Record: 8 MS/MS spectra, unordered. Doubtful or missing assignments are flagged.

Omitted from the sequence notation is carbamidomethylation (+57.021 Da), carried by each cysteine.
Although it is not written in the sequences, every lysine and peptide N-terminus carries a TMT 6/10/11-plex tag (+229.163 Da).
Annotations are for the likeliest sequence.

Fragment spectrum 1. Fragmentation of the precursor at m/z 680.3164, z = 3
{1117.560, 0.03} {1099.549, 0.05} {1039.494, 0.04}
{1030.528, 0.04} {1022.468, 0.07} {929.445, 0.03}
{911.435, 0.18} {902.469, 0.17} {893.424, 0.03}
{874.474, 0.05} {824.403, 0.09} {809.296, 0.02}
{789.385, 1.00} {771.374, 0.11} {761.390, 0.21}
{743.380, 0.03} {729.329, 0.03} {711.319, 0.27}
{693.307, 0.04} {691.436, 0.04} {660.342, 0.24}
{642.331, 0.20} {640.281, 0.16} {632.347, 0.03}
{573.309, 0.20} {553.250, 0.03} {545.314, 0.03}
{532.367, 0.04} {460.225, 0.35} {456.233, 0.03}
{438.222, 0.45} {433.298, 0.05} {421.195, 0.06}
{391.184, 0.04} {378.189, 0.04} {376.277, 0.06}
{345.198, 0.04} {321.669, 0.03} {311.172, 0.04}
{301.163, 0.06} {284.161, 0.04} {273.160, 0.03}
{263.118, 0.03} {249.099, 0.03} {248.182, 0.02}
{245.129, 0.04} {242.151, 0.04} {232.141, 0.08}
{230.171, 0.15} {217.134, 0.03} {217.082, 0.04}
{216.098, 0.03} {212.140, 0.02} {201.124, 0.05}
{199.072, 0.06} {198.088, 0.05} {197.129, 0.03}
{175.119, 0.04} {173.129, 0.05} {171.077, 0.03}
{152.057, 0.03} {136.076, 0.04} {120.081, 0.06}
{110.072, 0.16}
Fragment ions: 110.072 immonium H | 173.129 internal IS-CO | 175.119 y1 | 198.088 internal QS-H2O | 199.072 internal SE-H2O | 201.124 internal IS | 216.098 internal QS | 217.082 internal SE | 230.171 cleaved tag | 232.141 y2 | 242.151 internal IQ | 301.163 y3-H3PO4 | 345.198 b1 | 438.222 y4-H3PO4 | 460.225 b2 | 545.314 a3 | 553.250 y5-H3PO4 | 573.309 b3 | 632.347 a4 | 640.281 y6-H3PO4 | 642.331 b4-H2O | 660.342 b4 | 711.319 y7-H3PO4 | 761.390 a5 | 771.374 b5-H2O | 789.385 b5 | 809.296 y7 | 824.403 y8-H3PO4 | 874.474 a6 | 902.469 b6 | 911.435 y9-H3PO4 | 1030.528 b7 | 1039.494 y10-H3PO4 | 1099.549 b8-H2O | 1117.560 b8
Candidate: DDISEIQSLASDHS[+79.9663]GR
Estimated probability: 98%
Modified residues: phosphorylation on S14

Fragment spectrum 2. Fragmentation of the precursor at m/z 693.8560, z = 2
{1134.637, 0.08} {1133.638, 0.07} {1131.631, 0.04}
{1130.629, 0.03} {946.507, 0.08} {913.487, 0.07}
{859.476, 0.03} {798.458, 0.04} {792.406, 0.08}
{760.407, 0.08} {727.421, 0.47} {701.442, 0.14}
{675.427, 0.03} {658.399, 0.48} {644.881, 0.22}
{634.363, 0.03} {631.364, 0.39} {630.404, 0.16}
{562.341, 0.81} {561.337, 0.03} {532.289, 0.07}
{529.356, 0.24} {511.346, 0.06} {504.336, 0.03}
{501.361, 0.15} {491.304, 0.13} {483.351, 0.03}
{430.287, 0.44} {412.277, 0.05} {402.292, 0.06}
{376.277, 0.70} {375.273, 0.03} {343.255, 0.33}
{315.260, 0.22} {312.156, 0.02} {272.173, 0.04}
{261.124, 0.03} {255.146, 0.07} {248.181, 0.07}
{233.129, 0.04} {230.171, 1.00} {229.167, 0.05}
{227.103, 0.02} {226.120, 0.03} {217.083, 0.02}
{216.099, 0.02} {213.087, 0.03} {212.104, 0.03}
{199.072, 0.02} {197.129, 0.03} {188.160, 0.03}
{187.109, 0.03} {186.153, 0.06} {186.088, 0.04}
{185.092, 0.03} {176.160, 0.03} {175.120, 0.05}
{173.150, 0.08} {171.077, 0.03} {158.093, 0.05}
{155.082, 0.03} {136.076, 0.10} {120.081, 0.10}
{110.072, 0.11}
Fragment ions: 230.171 cleaved tag | 315.260 a1 | 343.255 b1 | 376.277 y1 | 491.304 y2 | 631.364 y4-H3PO4 | 760.407 y5-H3PO4
Candidate: LQGEAS[+79.9663]DK at M+1
Estimated probability: 65%
Not ruled out: LQ[+0.9840]GEAS[+79.9663]DK, 25%

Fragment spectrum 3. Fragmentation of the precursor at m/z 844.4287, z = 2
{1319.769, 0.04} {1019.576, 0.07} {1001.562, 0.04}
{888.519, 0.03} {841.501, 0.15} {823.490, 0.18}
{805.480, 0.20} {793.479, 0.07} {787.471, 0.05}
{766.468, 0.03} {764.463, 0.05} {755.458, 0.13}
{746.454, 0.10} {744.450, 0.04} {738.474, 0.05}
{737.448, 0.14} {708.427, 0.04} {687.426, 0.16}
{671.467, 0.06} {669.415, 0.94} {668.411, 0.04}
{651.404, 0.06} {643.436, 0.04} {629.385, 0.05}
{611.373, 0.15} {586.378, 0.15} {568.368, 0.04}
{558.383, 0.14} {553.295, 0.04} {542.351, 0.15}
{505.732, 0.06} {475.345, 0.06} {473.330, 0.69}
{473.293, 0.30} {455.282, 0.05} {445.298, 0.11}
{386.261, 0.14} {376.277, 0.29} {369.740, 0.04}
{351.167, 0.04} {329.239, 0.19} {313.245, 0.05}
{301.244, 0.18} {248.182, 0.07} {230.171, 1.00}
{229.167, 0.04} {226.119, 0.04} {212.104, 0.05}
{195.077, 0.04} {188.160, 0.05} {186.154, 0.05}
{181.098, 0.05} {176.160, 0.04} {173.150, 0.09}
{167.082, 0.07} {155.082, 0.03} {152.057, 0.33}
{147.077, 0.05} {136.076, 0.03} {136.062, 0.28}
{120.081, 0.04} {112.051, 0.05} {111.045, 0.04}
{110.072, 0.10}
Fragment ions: 230.171 cleaved tag | 301.244 a1 | 329.239 b1 | 376.277 y1 | 386.261 b2 | 445.298 a3 | 455.282 b3-H2O | 473.293 b3 | 473.330 y2 | 542.351 y3-H3PO4 | 558.383 a4 | 568.368 b4-H2O | 586.378 b4 | 629.385 y4-H3PO4 | 669.415 b5-H3PO4 | 766.468 b6-H3PO4 | 823.490 y6-H3PO4
Candidate: VGSLT[+79.9663]PPSS[+79.9663]PK
Estimated probability: 95%
Modified residues: phosphorylation on T5 and phosphorylation on S9

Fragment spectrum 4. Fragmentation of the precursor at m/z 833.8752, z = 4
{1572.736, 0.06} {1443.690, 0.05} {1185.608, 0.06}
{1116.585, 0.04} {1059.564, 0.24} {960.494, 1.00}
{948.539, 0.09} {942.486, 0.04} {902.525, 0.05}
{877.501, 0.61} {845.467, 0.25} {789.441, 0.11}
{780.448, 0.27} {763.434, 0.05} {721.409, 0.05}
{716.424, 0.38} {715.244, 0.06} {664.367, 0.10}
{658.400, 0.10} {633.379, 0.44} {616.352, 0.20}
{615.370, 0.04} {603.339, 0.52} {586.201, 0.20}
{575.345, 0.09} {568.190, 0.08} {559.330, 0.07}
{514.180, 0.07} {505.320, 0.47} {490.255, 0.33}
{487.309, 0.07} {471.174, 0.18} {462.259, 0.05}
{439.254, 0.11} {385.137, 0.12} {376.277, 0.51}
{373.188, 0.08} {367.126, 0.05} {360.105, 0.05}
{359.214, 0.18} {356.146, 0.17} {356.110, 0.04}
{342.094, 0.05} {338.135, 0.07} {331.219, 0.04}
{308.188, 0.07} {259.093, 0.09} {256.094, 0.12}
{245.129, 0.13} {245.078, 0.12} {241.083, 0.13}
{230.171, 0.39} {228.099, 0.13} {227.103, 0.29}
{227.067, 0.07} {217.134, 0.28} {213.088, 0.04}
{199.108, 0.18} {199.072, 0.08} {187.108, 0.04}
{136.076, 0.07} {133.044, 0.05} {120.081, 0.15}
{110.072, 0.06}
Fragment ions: 120.081 immonium F | 199.108 internal EP-CO | 217.134 internal ML-CO | 227.067 internal ED-H2O | 227.103 internal EP | 230.171 cleaved tag | 241.083 internal EE-H2O | 245.078 internal ED | 245.129 internal ML | 259.093 internal EE | 308.188 y3-H2O²⁺ | 331.219 a1 | 338.135 internal EEP-H2O | 342.094 internal EDD-H2O | 356.146 internal EEP | 359.214 b1 | 360.105 internal EDD | 373.188 internal PFQ | 376.277 y1 | 439.254 y5²⁺ | 462.259 a2 | 471.174 internal PEED | 487.309 y2-H2O | 490.255 b2 | 505.320 y2 | 575.345 a3 | 586.201 internal PEEDD | 603.339 b3 | 615.370 y3-H2O | 616.352 y3-NH3 | 633.379 y3 | 715.244 internal PEEDDE | 716.424 b4 | 780.448 y4 | 845.467 b5 | 877.501 y5 | 942.486 b6-H2O | 948.539 y6 | 960.494 b6 | 1059.564 b7 | 1116.585 b8 | 1185.608 b9-H3PO4 | 1443.690 b11-H3PO4 | 1572.736 b12-H3PO4
Candidate: EMLLEDVGS[+79.9663]EEEPEEDDEAPFQEK
Estimated probability: 99%
Modified residues: phosphorylation on S9

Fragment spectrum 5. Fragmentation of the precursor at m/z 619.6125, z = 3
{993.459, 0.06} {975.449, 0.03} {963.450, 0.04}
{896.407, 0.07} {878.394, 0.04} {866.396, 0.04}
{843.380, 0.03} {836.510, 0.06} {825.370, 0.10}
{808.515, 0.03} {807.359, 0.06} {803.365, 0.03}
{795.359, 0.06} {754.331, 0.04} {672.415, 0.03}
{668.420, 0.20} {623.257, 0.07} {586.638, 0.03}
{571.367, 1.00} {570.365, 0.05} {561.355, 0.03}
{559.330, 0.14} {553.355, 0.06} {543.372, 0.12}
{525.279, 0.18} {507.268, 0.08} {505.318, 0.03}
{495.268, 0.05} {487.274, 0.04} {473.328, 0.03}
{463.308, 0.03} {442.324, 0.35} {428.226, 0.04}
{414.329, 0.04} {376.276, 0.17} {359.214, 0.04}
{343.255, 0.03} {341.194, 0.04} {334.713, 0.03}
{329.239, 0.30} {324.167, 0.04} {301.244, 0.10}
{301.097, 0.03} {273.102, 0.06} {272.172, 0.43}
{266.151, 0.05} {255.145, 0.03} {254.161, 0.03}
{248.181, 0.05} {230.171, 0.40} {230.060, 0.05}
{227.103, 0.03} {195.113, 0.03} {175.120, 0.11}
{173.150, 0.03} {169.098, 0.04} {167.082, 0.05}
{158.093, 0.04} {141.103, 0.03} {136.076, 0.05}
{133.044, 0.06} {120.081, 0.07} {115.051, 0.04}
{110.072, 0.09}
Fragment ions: 133.044 immonium C(cam) | 141.103 internal PA-CO | 158.093 y1-NH3 | 169.098 internal PA | 175.120 y1 | 195.113 internal PP | 227.103 internal EP | 230.171 cleaved tag | 254.161 y2-H2O | 255.145 y2-NH3 | 266.151 internal PPA | 272.172 y2 | 301.244 a1 | 329.239 b1 | 341.194 y3-H3PO4 | 414.329 a2 | 428.226 y4-H3PO4 | 442.324 b2 | 525.279 y5-H3PO4 | 543.372 a3 | 553.355 b3-H2O | 571.367 b3 | 623.257 y5 | 668.420 b4 | 808.515 a6 | 836.510 b6
Candidate: VIEPPAAS[+79.9663]CPSS[+79.9663]PR
Estimated probability: 90%
Not ruled out: VIEPPAAS[+79.9663]CPS[+79.9663]SPR, 5%
Modified residues: phosphorylation on S8 and phosphorylation on S12

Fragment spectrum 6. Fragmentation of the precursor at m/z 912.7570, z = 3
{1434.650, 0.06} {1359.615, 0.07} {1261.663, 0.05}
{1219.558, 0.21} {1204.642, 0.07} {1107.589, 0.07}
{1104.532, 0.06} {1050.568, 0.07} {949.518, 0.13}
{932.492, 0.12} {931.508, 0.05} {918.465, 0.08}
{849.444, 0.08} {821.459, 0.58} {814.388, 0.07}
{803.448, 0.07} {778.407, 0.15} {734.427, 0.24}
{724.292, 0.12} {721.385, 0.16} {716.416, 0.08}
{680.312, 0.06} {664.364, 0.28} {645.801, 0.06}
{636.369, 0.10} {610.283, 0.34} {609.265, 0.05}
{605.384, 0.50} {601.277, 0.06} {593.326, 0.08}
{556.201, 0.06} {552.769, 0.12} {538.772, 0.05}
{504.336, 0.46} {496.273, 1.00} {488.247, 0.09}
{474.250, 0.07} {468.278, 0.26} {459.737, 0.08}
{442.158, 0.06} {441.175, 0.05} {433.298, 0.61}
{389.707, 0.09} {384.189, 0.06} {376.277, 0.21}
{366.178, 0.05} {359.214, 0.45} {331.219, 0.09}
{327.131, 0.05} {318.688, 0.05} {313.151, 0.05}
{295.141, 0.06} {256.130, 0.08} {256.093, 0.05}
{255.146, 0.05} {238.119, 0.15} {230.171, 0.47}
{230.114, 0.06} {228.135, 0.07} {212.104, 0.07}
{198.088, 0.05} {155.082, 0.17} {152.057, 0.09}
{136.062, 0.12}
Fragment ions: 155.082 internal GP | 212.104 internal GPG | 230.114 internal TQ | 230.171 cleaved tag | 238.119 internal PGT-H2O | 256.130 internal PGT | 313.151 internal ASGP | 331.219 a1 | 359.214 b1 | 376.277 y1 | 384.189 internal PGTQ | 389.707 b6²⁺ | 433.298 y2 | 459.737 b8-H3PO4²⁺ | 468.278 a2 | 488.247 b9-H3PO4²⁺ | 496.273 b2 | 504.336 y3 | 552.769 b10-H3PO4²⁺ | 593.326 b3 | 605.384 y4 | 610.283 b11-H3PO4²⁺ | 636.369 a4 | 645.801 b12-H3PO4²⁺ | 664.364 b4 | 716.416 y5-H2O | 721.385 b5 | 734.427 y5 | 778.407 b6 | 803.448 y6-H2O | 821.459 y6 | 849.444 b7 | 918.465 b8-H3PO4 | 931.508 y7-H2O | 932.492 y7-NH3 | 949.518 y7 | 1050.568 y8 | 1104.532 b10-H3PO4 | 1107.589 y9 | 1204.642 y10 | 1219.558 b11-H3PO4 | 1261.663 y11 | 1434.650 b14-H3PO4
Candidate: EHPAGGAS[+79.9663]GEDASGPGTQSETAGK
Estimated probability: 99%
Modified residues: phosphorylation on S8

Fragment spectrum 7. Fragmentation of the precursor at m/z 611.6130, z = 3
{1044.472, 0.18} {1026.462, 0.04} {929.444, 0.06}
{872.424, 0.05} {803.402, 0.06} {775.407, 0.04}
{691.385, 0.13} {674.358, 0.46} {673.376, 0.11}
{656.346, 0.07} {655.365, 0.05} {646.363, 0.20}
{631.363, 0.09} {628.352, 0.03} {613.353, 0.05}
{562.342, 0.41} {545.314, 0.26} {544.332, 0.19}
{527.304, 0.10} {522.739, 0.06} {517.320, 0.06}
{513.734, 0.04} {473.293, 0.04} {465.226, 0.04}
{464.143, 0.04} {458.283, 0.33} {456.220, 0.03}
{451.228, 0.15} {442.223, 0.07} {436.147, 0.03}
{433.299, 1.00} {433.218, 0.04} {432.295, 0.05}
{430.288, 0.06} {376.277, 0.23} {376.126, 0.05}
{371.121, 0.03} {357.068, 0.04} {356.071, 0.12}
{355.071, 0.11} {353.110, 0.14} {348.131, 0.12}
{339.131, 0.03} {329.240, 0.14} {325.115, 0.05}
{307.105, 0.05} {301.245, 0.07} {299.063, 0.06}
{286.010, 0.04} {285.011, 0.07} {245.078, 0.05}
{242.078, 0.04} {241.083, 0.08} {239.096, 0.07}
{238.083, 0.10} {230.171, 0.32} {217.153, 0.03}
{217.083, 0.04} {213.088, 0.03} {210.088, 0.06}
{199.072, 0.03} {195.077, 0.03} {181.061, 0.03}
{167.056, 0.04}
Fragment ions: 199.072 internal ES-H2O | 217.083 internal ES | 217.153 y2²⁺ | 230.171 cleaved tag | 245.078 internal DE | 301.245 a1 | 329.240 b1 | 376.277 y1 | 430.288 a2 | 433.299 y2 | 458.283 b2 | 517.320 a3 | 527.304 b3-H2O | 544.332 y3-H2O | 545.314 b3 | 562.342 y3 | 646.363 a4 | 656.346 b4-H2O | 673.376 y4-H2O | 674.358 b4 | 691.385 y4 | 775.407 a5 | 803.402 b5 | 872.424 b6-H3PO4 | 929.444 b7-H3PO4 | 1044.472 b8-H3PO4
Candidate: VESEES[+79.9663]GDEEGK
Estimated probability: 99%
Modified residues: phosphorylation on S6

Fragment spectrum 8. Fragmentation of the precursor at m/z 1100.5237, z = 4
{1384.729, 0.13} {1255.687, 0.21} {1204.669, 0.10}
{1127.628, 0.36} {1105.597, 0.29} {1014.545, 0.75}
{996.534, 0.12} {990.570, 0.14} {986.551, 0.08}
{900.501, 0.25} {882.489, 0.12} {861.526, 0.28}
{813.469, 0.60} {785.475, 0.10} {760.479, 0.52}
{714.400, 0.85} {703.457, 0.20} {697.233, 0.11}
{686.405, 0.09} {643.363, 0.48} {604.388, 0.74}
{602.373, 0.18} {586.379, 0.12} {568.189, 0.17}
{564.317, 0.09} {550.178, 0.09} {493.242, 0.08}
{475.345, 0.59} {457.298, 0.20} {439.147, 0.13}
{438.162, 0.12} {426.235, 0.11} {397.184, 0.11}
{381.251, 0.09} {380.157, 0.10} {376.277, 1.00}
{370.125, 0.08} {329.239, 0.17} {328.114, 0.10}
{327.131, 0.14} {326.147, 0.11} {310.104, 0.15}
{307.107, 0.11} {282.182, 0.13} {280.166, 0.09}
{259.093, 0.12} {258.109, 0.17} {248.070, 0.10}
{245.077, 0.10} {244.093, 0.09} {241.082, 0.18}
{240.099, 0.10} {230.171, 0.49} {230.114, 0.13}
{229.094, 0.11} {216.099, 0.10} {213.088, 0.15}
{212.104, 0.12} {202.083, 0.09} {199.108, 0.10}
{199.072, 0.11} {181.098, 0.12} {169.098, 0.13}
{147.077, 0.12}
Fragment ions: 181.098 internal PT-H2O | 199.108 internal PT | 202.083 internal SN | 212.104 internal TQ-H2O | 216.099 internal NT | 230.114 internal TQ | 230.171 cleaved tag | 240.099 internal QE-H2O | 241.082 internal EE-H2O | 244.093 internal EN | 245.077 internal DE | 258.109 internal QE | 259.093 internal EE | 329.239 b1 | 376.277 y1 | 426.235 internal PTVQ | 457.298 b2 | 475.345 y2 | 586.379 y3-H2O | 604.388 y3 | 643.363 b4 | 686.405 a5 | 703.457 y4 | 714.400 b5 | 760.479 y5 | 785.475 a6 | 813.469 b6 | 861.526 y6 | 882.489 b7-H2O | 900.501 b7 | 986.551 a8 | 990.570 y7 | 996.534 b8-H2O | 1014.545 b8 | 1105.597 y8 | 1127.628 b9 | 1204.669 y9 | 1255.687 b10 | 1384.729 b11
Candidate: VQGEAVSNIQENTQT[+79.9663]PTVQEESEEEEVDETGVEVK
Estimated probability: 50%
Not ruled out: VQGEAVSNIQENTQTPTVQEES[+79.9663]EEEEVDETGVEVK, 20%; VQGEAVSNIQENT[+79.9663]QTPTVQEESEEEEVDETGVEVK, 15%; VQGEAVSNIQENTQTPT[+79.9663]VQEESEEEEVDETGVEVK, 10%

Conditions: The biological material was derived from Mus musculus. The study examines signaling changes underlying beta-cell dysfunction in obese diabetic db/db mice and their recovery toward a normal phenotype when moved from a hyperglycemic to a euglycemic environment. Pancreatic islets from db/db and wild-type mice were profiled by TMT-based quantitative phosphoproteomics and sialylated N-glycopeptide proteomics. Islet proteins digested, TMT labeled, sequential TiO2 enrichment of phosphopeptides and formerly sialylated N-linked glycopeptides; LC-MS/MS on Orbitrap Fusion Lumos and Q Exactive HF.